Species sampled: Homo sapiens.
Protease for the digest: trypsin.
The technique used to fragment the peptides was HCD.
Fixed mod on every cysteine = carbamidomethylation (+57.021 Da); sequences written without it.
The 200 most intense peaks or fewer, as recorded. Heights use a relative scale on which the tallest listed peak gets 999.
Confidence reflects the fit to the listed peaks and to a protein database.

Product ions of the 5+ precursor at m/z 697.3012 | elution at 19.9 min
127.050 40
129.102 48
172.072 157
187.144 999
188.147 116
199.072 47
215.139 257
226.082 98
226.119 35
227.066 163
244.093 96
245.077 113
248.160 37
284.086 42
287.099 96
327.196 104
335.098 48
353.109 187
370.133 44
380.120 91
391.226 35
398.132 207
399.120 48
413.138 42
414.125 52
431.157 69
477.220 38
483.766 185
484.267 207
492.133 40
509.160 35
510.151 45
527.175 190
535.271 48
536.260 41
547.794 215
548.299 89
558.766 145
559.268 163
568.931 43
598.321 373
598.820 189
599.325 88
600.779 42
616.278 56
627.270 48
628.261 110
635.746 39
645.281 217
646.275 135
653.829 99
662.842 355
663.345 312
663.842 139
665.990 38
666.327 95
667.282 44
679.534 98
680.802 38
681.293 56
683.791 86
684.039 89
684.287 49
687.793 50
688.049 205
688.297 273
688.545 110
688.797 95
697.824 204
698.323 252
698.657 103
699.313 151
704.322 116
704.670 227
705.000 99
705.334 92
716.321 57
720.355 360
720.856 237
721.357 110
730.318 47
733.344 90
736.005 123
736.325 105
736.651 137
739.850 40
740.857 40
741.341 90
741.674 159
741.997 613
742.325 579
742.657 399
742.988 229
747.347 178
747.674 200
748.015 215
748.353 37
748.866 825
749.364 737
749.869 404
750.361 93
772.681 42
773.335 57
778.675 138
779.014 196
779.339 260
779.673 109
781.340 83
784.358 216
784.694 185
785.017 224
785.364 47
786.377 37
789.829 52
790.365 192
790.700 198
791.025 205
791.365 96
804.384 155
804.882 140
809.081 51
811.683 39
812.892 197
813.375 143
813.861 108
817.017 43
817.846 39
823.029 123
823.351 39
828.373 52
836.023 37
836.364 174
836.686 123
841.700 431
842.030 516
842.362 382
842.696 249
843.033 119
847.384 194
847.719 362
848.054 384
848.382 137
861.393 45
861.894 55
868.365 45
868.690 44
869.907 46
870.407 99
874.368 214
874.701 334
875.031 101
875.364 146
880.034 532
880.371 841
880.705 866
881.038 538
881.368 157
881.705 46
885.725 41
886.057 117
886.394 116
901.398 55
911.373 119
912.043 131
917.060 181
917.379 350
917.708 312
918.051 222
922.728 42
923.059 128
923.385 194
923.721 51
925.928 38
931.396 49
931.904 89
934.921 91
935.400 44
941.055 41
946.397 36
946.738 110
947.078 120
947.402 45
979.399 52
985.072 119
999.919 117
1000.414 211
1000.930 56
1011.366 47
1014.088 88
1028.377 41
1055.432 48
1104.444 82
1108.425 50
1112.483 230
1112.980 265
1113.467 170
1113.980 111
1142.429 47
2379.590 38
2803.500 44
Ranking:
1. TLNGGSDAQDGNQPQHNGESNEDSKDNHEASTK selected as M+1 [weak]
2. TLNGGSDAQDGN[+0.9840]QPQHNGESNEDSKDNHEASTK [very weak]
3. TLNGGSDAQDGNQ[+0.9840]PQHNGESNEDSKDNHEASTK [very weak]
4. TLNGGSDAQ[+0.9840]DGNQPQHNGESNEDSKDNHEASTK [very weak]
Organism: Homo sapiens | Observed mass: 3481.470 Da (M+1 peak)
Peak labels, assuming the first: 248.16 (y2); 535.27 (y5); 786.38 (y7); 901.40 (y8); 558.77 (y10^2+); 616.28 (y11^2+); 680.80 (y12^2+); 781.34 (y14^2+); 874.37 (y16^2+); 931.40 (y17^2+); 999.92 (y18^2+); 1112.48 (y20^2+); 742.00 (y20^3+); 841.70 (y23^3+); 880.03 (y24^3+); 922.73 (y25^3+); 946.40 (y26^3+); 215.14 (b2); 645.28 (b7); 716.32 (b8); 129.10 (y1-H2O); 1055.43 (y19-NH3^2+); 627.27 (b7-H2O); 628.26 (b7-NH3); 187.14 (a2); 287.10 (internal-DGN); 477.22 (internal-PQHN); 188.15 (a2 isotope); 559.27 (y10^2+ isotope); 742.33 (y20^3+ isotope); 742.66 (y20^3+ 2nd isotope); 742.99 (y20^3+ 3rd isotope); 842.03 (y23^3+ isotope); 842.36 (y23^3+ 2nd isotope); 842.70 (y23^3+ 3rd isotope); 880.37 (y24^3+ isotope); 880.71 (y24^3+ 2nd isotope); 881.04 (y24^3+ 3rd isotope); 923.06 (y25^3+ isotope); 931.90 (y17^2+ isotope); 946.74 (y26^3+ isotope); 947.08 (y26^3+ 2nd isotope); 1000.41 (y18^2+ isotope); 1112.98 (y20^2+ isotope)